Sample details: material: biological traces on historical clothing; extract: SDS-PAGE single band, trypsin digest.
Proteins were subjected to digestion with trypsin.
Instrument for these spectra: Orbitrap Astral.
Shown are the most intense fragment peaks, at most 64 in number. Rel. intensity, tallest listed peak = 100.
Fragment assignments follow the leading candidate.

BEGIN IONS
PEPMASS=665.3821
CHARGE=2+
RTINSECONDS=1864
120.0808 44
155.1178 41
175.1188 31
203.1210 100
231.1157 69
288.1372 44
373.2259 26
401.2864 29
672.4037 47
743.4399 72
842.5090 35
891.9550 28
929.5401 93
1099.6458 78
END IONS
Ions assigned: 175.1188 [y1 +R] | 401.2864 [y3 +IL] | 672.4037 [y6 +GVD] | 743.4399 [y7 +A] | 842.5090 [y8 +V] | 929.5401 [y9 +S] | 1099.6458 [y11 +GL] | 231.1157 [b2 +VM] | 288.1372 [b3 +G] | 203.1210 [a2]
Candidates, best first:
1. VMGLSVAGVDILR | high
PTMs: none | Theoretical neutral mass: 1328.7486 Da | Precursor error: +0.8 ppm | Backbone bonds with an ion: 8 of 12